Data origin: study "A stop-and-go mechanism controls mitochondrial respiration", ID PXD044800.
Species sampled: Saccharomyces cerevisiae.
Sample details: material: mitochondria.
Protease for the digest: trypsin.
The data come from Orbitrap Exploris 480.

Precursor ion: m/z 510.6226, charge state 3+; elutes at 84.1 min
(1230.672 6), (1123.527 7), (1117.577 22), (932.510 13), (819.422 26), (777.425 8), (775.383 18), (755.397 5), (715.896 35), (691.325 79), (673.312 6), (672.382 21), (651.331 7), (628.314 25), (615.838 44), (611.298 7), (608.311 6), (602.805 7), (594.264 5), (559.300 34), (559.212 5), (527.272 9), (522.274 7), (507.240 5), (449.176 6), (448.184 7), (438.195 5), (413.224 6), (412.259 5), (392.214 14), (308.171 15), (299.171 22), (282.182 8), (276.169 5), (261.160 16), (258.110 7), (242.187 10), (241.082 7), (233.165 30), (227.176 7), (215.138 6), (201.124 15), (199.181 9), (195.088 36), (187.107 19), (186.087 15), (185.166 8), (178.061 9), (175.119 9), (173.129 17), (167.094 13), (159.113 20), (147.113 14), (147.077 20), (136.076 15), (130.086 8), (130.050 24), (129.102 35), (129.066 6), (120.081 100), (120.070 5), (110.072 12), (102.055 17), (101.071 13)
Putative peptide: VSILGQLKPSDGSTK
Probability: 0.99
Monoisotopic mass: 1528.8461 Da
Intensity explained: 45%
Cleavages seen: 11 of 14
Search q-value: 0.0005
Protein match: Large ribosomal subunit protein uL15m (MRPL10, P36520)
Residues: 58-72
Taxon: Saccharomyces cerevisiae
Residues the ladder does not order: G5-Q6, G12-T14
Fragment ions:
immonium Q 101.07
y1-H2O 129.10
y1-NH3 130.09
y1 147.11
a2 159.11
b2 187.11
b3-H2O 282.18
LGQ internal 299.17
y4 392.21
ILGQ internal 412.26
y5 507.24
y10-NH3++ 522.27
y11++ 559.30
y6 594.26
y12++ 615.84
y13++ 672.38
y7-H2O 673.31
y7 691.33
y14++ 715.90
y8 819.42
y9 932.51
y11 1117.58
y12 1230.67